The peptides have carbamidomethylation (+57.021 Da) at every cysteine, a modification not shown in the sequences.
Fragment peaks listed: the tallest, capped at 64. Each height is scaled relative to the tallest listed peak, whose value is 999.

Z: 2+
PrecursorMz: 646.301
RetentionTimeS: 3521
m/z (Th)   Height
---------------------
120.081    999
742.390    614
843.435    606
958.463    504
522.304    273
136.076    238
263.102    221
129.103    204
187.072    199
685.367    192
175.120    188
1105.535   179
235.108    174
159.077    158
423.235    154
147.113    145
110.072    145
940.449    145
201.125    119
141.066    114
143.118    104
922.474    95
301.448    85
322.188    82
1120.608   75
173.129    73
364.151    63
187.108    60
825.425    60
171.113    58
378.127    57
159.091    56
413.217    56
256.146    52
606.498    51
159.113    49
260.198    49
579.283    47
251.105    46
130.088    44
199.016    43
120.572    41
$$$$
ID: ADFDTGYVTFR 99%
Intensity explained: 77%
Cleavages seen: 9 of 10
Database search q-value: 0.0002
Protein match: Intelectin-1 isoform X1 (itln1, A0AC58JFF1)
Position in protein: 231-241
Residues the ladder does not order: A1-D2
Identified fragments:
  120.081 immonium F
  136.076 immonium Y
  159.077 a2
  173.129 int(VT-28)
  175.120 y1
  187.072 b2
  201.125 int(VT)
  235.108 int(DF-28)
  263.102 int(DF)
  322.188 y2
  364.151 int(FDT)
  378.127 int(DFD)
  413.217 y7-18^2
  423.235 y3
  522.304 y4
  685.367 y5
  742.390 y6
  825.425 y7-18
  843.435 y7
  940.449 y8-18
  958.463 y8
  1105.535 y9

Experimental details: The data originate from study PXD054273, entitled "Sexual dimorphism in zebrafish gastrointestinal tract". Organism: Danio rerio. Conditions of this sample: material: gastrointestinal tract. The peptides result from digestion with trypsin. MS instrument: Q Exactive HF | fragmentation: HCD.